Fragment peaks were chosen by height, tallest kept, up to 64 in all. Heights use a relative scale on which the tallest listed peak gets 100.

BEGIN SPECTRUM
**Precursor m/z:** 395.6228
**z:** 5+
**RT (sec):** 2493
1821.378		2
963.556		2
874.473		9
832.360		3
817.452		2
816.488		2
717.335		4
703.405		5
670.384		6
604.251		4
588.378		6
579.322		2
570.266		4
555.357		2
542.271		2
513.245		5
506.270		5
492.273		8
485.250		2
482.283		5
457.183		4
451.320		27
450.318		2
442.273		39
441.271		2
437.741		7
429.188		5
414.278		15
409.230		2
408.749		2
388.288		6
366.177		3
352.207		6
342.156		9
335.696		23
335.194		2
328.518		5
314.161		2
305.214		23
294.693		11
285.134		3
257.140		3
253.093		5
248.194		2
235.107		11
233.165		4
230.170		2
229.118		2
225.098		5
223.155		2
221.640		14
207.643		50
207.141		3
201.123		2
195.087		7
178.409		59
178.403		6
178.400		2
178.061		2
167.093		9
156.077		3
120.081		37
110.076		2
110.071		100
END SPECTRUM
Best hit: (tmtpro)-HIDFGHFLDHK(tmtpro) (confidence 0.99)
PTMs: a TMTpro tag on the N-terminus and a TMTpro tag on K11
Formula: C80[13C]14H138N20[15N]4O22
Precursor error: +0.4 ppm
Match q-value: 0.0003
Protein's organism: Homo sapiens
Order not shown by the fragments: none
Fragment annotation:
110.071,immonium H
442.273,b1
120.081,immonium F
451.320,y1
335.696,b3++
305.214,tag ion
414.278,a1
221.640,b1++
294.693,y2++
167.093,internal GH-CO
874.473,b5
342.156,internal FGH
437.741,b5++
195.087,internal GH
588.378,y2
670.384,b3
352.207,y3++
513.245,internal HFLD
703.405,y3
225.098,internal DH-CO
506.270,b6++
482.283,y5++
253.093,internal DH
457.183,internal DFGH
257.140,internal HF-CO
285.134,internal HF
366.177,internal LDH
409.230,b4++
579.322,y7++
816.488,y4
555.357,b2
229.118,internal ID
408.749,y4++
817.452,b4
201.123,internal ID-CO
963.556,y5

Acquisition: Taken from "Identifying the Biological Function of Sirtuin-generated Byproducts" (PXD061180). This sample is of Homo sapiens origin. Recorded for this sample: strain: HCT116; material: cell lysate; extract: soluble fraction after 48-58 °C heat gradient; multiplexed treatments: water control, O-acetyl-ADP-ribose, ADP-ribose, nicotinamide, NAD, AMP (1 mM each). Digestion was done with trypsin. Run on Orbitrap Fusion Lumos, fragmented with HCD.